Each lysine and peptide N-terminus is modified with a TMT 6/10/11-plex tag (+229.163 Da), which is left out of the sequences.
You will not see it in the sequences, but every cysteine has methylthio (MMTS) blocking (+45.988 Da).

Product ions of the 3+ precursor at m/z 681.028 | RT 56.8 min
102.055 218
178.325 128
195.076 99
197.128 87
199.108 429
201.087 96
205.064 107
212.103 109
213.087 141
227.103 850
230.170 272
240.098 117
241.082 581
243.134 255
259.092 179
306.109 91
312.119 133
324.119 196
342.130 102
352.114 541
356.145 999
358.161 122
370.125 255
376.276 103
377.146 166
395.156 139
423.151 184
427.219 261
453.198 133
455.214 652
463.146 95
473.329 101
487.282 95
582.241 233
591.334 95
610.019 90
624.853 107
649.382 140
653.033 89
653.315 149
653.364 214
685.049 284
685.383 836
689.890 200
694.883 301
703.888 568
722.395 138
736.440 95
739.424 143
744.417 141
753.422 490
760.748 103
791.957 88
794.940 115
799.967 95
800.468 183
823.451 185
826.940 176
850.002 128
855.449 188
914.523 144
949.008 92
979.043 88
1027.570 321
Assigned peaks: 591.33 [b3 +VFD] | 624.85 [b7++] | 653.36 [b8++ +G] | 703.89 [b9++ +T] | 753.42 [b10++ +V] | 826.94 [b11++ +M[+15.9949]] | 855.45 [b12++ +G] | 243.13 [y2-H2O] | 694.88 [b9-H2O++] | 744.42 [b10-H2O++] | 102.06 [imm(E)] | 230.17 [cleaved tag]
Proposed sequence: VFDKEGNGTVM[+15.9949]GAEL
Probability correct: 99%
Modifications: oxidation on M11 | Chemical formula: C83[13C]8H147N19[15N]2O29S | Calculated mass: 2040.0603 Da | Matched intensity: 21% | Backbone bonds with an ion: 7 of 14 | Neutral mass: 2040.062 Da | Cleavage: one end was not made by the enzyme | Residues the ladder does not order: V1-D3, K4-N7, A13-L15

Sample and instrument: The sample material stems from Mus musculus. Recorded for this sample: strain: C57BL/6J; material: quadriceps muscle; extract: TiO2 phosphopeptide enrichment (acetyl-lysine flow-through); sex: male; mixed groups: young, aged, aged + Corylin, pooled reference. The enzyme used for digestion was trypsin. What were the spectra measured on? Orbitrap Fusion Lumos.